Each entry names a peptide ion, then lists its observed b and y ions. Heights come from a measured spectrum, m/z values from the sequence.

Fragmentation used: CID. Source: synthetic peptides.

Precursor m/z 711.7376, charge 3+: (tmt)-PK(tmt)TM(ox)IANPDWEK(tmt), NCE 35
-----
ion at 376.276, 400 y1
ion at 393.268, 100 b3(2+)
ion at 452.242, 500 y5(2+)
ion at 466.786, 300 b4(2+)
ion at 505.318, 500 y2
ion at 509.264, 200 y6(2+)
ion at 523.328, 400 b5(2+)
ion at 558.846, 900 b6(2+)
ion at 615.868, 3000 b7(2+)
ion at 664.394, 200 b8(2+)
ion at 684.481, 1700 b2
ion at 691.398, 10000 y3
ion at 721.908, 600 b9(2+)
ion at 806.425, 200 y4
ion at 814.947, 200 b10(2+)
ion at 879.468, 200 b11(2+)
ion at 903.477, 1400 y5
ion at 903.995, 600 y11(2+)
ion at 1017.520, 300 y6
ion at 1088.557, 200 y7
ion at 1230.728, 200 b7
-----

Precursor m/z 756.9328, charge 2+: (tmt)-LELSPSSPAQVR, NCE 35
-----
ion at 343.254, 2600 b1
ion at 402.246, 200 y3
ion at 472.297, 8101 b2
ion at 473.283, 1200 y4
ion at 570.336, 1500 y5
ion at 585.381, 5000 b3
ion at 657.368, 900 y6
ion at 672.413, 7700 b4
ion at 744.400, 400 y7
ion at 769.466, 100 b5
ion at 841.453, 10000 y8
ion at 856.498, 1200 b6
ion at 928.485, 7700 y9
ion at 943.530, 3501 b7
ion at 1041.569, 6299 y10
ion at 1111.620, 900 b9
ion at 1170.611, 4600 y11
ion at 1239.678, 1200 b10
ion at 1338.747, 1300 b11
-----

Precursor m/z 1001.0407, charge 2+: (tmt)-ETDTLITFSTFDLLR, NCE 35
-----
ion at 359.213, 1801 b1
ion at 401.287, 3101 y3
ion at 460.260, 900 b2
ion at 499.769, 400 y8(2+)
ion at 516.314, 500 y4
ion at 575.287, 10000 b3
ion at 663.382, 500 y5
ion at 676.335, 2600 b4
ion at 764.430, 800 y6
ion at 771.414, 1600 y13(2+)
ion at 789.419, 5698 b5
ion at 821.938, 800 y14(2+)
ion at 851.462, 2100 y7
ion at 902.503, 6001 b6
ion at 1003.551, 400 b7
ion at 1099.578, 5098 y9
ion at 1150.619, 900 b8
ion at 1212.662, 3501 y10
ion at 1237.651, 1000 b9
ion at 1325.746, 1400 y11
ion at 1338.699, 300 b10
ion at 1426.794, 8501 y12
ion at 1485.767, 300 b11
ion at 1541.821, 900 y13
ion at 1600.794, 3401 b12
ion at 1642.869, 2000 y14
ion at 1713.878, 700 b13
ion at 1826.963, 1500 b14
-----

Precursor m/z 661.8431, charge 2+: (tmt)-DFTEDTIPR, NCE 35
-----
ion at 272.172, 1000 y2
ion at 301.169, 200 y5(2+)
ion at 345.197, 1100 b1
ion at 385.256, 200 y3
ion at 486.303, 9302 y4
ion at 489.748, 1100 y8(2+)
ion at 492.266, 400 b2
ion at 593.313, 500 b3
ion at 601.330, 1200 y5
ion at 722.356, 1100 b4
ion at 730.373, 300 y6
ion at 831.421, 500 y7
ion at 837.383, 10000 b5
ion at 938.430, 1100 b6
ion at 978.489, 1600 y8
ion at 1051.515, 1500 b7
ion at 1148.567, 300 b8
-----

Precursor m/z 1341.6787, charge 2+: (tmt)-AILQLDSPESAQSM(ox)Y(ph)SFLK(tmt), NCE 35
-----
ion at 376.276, 300 y1
ion at 414.291, 900 b2
ion at 489.360, 400 y2
ion at 527.375, 1300 b3
ion at 636.428, 300 y3
ion at 655.434, 2100 b4
ion at 723.460, 400 y4
ion at 768.518, 1500 b5
ion at 883.545, 10000 b6
ion at 966.490, 500 y5
ion at 970.577, 3000 b7
ion at 1014.465, 200 y15(2+)
ion at 1067.630, 400 b8
ion at 1113.525, 500 y6
ion at 1191.579, 100 y18(2+)
ion at 1196.672, 1899 b9
ion at 1200.557, 1100 y7
ion at 1283.704, 3301 b10
ion at 1354.742, 500 b11
ion at 1399.653, 600 y9
ion at 1482.800, 1200 b12
ion at 1486.685, 1200 y10
ion at 1569.832, 300 b13
ion at 1615.728, 600 y11
ion at 1712.780, 1700 y12
ion at 1716.868, 200 b14
ion at 1799.812, 3000 y13
ion at 1914.839, 600 y14
ion at 1959.897, 100 b15
-----

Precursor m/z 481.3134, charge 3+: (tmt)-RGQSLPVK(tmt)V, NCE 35
-----
ion at 193.639, 100 b1(2+)
ion at 222.150, 200 b2(2+)
ion at 286.179, 300 b3(2+)
ion at 329.695, 4700 b4(2+)
ion at 336.236, 3899 y4(2+)
ion at 386.271, 7202 b1
ion at 392.778, 300 y5(2+)
ion at 434.764, 3501 b6(2+)
ion at 436.294, 300 y6(2+)
ion at 484.298, 200 b7(2+)
ion at 500.324, 500 y7(2+)
ion at 571.351, 300 b3
ion at 574.413, 2000 y3
ion at 658.383, 700 b4
ion at 662.927, 400 b8(2+)
ion at 671.465, 10000 y4
ion at 771.467, 2700 b5
ion at 784.549, 700 y5
ion at 871.581, 200 y6
ion at 967.589, 200 b7
-----

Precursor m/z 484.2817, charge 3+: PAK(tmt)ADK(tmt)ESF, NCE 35
-----
ion at 166.086, 2031 y1
ion at 169.097, 1562 b2
ion at 253.118, 1562 y2
ion at 263.681, 6873 b3(2+)
ion at 299.200, 3124 b4(2+)
ion at 356.713, 8276 b5(2+)
ion at 370.213, 937 y4(2+)
ion at 382.161, 625 y3
ion at 427.727, 1094 y5(2+)
ion at 463.245, 4218 y6(2+)
ion at 526.355, 4844 b3
ion at 535.342, 7342 b6(2+)
ion at 597.392, 1406 b4
ion at 599.863, 3749 b7(2+)
ion at 641.874, 10000 y7(2+)
ion at 643.379, 3436 b8(2+)
ion at 677.393, 5625 y8(2+)
ion at 712.419, 625 b5
ion at 739.419, 4218 y4
ion at 854.446, 2031 y5
ion at 925.483, 1406 y6
-----

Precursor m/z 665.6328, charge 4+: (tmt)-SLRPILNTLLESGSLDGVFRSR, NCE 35
-----
ion at 262.151, 300 y2
ion at 283.164, 100 y4(2+)
ion at 293.697, 300 b3(2+)
ion at 317.202, 100 b1
ion at 361.209, 10000 y6(2+)
ion at 394.207, 100 y11(3+)
ion at 398.766, 100 b5(2+)
ion at 418.722, 200 y7(2+)
ion at 430.286, 200 b2
ion at 455.308, 500 b6(2+)
ion at 475.264, 200 y8(2+)
ion at 512.329, 300 b7(2+)
ion at 518.780, 200 y9(2+)
ion at 546.293, 200 y15(3+)
ion at 547.291, 400 y10(2+)
ion at 562.853, 700 b8(2+)
ion at 565.320, 800 y4
ion at 584.308, 200 y16(3+)
ion at 586.387, 400 b3
ion at 590.807, 2400 y11(2+)
ion at 619.395, 2200 b9(2+)
ion at 622.002, 400 y17(3+)
ion at 655.328, 3201 y12(2+)
ion at 659.697, 300 y18(3+)
ion at 675.937, 900 b10(2+)
ion at 711.870, 900 y13(2+)
ion at 721.410, 800 y6
ion at 740.458, 1200 b11(2+)
ion at 768.412, 300 y14(2+)
ion at 781.776, 200 y21(3+)
ion at 783.974, 700 b12(2+)
ion at 796.524, 100 b5
ion at 812.485, 700 b13(2+)
ion at 818.936, 200 y15(2+)
ion at 829.137, 1000 b21(3+)
ion at 836.437, 1500 y7
ion at 856.001, 1000 b14(2+)
ion at 875.958, 400 y16(2+)
ion at 909.608, 100 b6
ion at 912.543, 300 b15(2+)
ion at 932.500, 500 y17(2+)
ion at 970.057, 8501 b16(2+)
ion at 989.042, 200 y18(2+)
ion at 998.567, 300 b17(2+)
ion at 1037.568, 400 y19(2+)
ion at 1350.867, 100 b10
-----

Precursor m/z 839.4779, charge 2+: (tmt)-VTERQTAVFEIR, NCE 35
-----
ion at 288.203, 5220 y2
ion at 329.239, 870 b1
ion at 417.246, 217 y3
ion at 430.286, 435 b2
ion at 472.772, 109 b6(2+)
ion at 508.290, 109 b7(2+)
ion at 557.825, 761 b8(2+)
ion at 559.329, 2500 b3
ion at 560.317, 2827 y9(2+)
ion at 564.314, 435 y4
ion at 631.359, 761 b9(2+)
ion at 663.382, 326 y5
ion at 675.362, 326 y11(2+)
ion at 695.880, 4565 b10(2+)
ion at 715.430, 1196 b4
ion at 734.420, 544 y6
ion at 752.422, 4565 b11(2+)
ion at 944.536, 326 b6
ion at 963.526, 1196 y8
ion at 1015.573, 326 b7
ion at 1114.642, 652 b8
ion at 1119.627, 1957 y9
ion at 1248.670, 109 y10
ion at 1261.710, 652 b9
ion at 1349.717, 217 y11
ion at 1390.753, 10000 b10
ion at 1503.837, 2827 b11
-----